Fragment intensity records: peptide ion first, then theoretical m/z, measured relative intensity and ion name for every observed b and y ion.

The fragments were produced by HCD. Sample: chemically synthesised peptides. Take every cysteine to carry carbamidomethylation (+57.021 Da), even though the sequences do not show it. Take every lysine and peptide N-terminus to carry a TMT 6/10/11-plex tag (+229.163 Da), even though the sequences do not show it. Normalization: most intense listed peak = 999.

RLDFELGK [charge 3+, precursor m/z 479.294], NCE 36
193.639 50 b1 2+
250.181 10 b2 2+
273.694 20 y3 2+
307.695 999 b3 2+
376.276 80 y1
381.229 40 b4 2+
386.271 20 b1
433.297 509 y2
445.750 240 b5 2+
502.292 50 b6 2+
530.803 20 b7 2+
546.381 280 y3
614.382 60 b3
675.424 80 y4
761.451 20 b4
822.492 230 y5
890.493 80 b5
937.519 10 y6
1003.577 20 b6
1050.603 10 y7
1060.599 20 b7

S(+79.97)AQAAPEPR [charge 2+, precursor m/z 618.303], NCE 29
175.119 60 y1
272.172 999 y2
397.169 110 b1
498.267 150 y4
596.264 80 b3
640.341 100 y6
667.301 120 b4
738.339 200 b5
768.400 40 y7
839.437 110 y8
964.434 390 b7

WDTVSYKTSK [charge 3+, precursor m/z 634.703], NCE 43
376.276 370 y1
416.250 320 b1
461.310 60 y4 2+
463.308 360 y2
531.276 999 b2
542.842 80 y5 2+
564.355 619 y3
586.358 170 y6 2+
632.324 480 b3
635.892 60 y7 2+
669.877 60 b7 2+
686.416 180 y8 2+
731.393 270 b4
743.930 150 y9 2+
818.425 230 b5
921.613 70 y4
981.488 50 b6
1171.709 80 y6